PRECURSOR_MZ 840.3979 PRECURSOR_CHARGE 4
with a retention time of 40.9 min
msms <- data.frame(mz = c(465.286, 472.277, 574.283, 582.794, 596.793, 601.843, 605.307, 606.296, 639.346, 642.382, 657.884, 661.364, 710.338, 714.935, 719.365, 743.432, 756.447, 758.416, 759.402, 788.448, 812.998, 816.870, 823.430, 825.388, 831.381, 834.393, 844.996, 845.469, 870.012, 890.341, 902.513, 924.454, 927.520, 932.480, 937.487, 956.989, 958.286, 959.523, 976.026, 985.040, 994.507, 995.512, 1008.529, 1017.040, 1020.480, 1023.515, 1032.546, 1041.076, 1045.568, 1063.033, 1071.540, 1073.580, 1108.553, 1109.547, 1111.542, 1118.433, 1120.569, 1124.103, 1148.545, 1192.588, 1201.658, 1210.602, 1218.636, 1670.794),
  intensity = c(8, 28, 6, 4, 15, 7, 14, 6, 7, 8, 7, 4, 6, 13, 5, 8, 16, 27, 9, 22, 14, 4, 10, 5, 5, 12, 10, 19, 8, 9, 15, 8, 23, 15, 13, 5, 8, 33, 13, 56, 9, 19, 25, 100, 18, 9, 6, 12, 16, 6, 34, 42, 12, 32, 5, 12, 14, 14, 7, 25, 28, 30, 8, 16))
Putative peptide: AESETGEEGPMVTESDIQHIVSSW(ox)TGIPVEK - low
Peaks accounted for:
472.277 → y4
642.382 → y6
743.432 → y7
890.341 → b9
1032.546 → y9
1063.033 → y19-NH3^2
1071.540 → y19^2
1118.433 → b11
1218.636 → y11

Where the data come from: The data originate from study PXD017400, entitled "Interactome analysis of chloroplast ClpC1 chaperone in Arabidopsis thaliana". Species sampled: Arabidopsis thaliana. The digestion used trypsin. Recorded on Q Exactive.